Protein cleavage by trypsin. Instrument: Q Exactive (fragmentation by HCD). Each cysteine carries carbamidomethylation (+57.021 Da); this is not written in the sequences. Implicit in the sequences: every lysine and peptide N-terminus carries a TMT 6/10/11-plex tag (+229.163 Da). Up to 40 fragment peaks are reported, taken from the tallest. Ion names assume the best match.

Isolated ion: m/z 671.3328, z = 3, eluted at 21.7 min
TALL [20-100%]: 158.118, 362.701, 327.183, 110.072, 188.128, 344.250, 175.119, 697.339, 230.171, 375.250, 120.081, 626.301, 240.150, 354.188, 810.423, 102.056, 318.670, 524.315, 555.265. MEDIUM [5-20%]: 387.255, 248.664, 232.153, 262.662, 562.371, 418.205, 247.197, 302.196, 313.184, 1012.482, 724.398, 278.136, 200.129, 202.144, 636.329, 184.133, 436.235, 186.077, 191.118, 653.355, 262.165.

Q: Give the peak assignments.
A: {"b4++": 362.701, "b3++": 327.183, "imm H": 110.072, "y1": 175.119, "y6": 697.339, "intact tag": 230.171, "imm F": 120.081, "y5": 626.301, "b4-NH3++": 354.188, "y7": 810.423, "imm E": 102.056, "b3-NH3++": 318.670, "b2": 524.315, "y4": 555.265, "b1": 387.255, "b2++": 262.662, "y3": 418.205, "y9": 1012.482, "b4": 724.398, "y4++": 278.136, "b3-NH3": 636.329, "b5++": 436.235, "b3": 653.355}

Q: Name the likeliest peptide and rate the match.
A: R[Deamidated]HEAFESDLAAHQDR (90%)